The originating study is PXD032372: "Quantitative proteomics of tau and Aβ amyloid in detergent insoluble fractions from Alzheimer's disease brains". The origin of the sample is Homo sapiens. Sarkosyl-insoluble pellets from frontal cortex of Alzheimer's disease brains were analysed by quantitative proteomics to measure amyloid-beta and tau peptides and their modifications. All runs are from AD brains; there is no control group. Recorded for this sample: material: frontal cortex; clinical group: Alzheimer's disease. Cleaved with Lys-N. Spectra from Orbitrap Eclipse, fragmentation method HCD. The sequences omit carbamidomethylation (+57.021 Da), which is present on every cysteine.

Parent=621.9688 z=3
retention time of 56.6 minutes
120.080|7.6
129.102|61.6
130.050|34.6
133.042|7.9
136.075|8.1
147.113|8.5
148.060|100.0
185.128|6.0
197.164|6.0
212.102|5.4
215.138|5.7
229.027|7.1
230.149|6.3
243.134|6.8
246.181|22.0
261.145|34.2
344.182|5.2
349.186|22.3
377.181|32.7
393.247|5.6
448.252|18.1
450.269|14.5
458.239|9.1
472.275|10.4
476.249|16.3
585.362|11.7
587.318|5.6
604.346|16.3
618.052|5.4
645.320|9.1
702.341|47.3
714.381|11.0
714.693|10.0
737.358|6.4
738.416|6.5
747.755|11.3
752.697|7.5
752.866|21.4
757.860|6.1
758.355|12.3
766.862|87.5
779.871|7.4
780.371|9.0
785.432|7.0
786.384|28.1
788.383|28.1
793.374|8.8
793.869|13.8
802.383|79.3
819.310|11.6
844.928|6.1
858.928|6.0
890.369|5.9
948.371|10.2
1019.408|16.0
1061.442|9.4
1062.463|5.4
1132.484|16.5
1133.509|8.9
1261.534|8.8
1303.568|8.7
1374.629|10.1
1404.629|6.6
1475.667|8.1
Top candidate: KTLEIEACRGMNEALE
Confidence: confident
Competing matches: none close
Mods: only the fixed ones | Elemental formula: C76H130N22O28S2 | Mass error: -1.1 ppm | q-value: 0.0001 | From protein: Neurofilament light polypeptide (NEFL, P07196)
Peak identities: {"148.060": "y1", "766.862": "b13++", "802.383": "b14++", "702.341": "b12++", "130.050": "y1-H2O", "261.145": "y2", "349.186": "b6-NH3++", "1132.484": "y10-H2O", "793.869": "b14-NH3++", "758.355": "b13-NH3++", "585.362": "b5", "472.275": "b4", "1374.629": "y12-H2O", "1061.442": "y9-H2O", "645.320": "b11++", "1261.534": "y11-H2O", "793.374": "b14-H2O++", "133.042": "imm(C(cam))", "785.432": "b7", "243.134": "y2-H2O", "230.149": "b2", "757.860": "b13-H2O++", "858.928": "b15++", "185.128": "internal AL", "215.138": "internal TL", "344.182": "internal TLE"}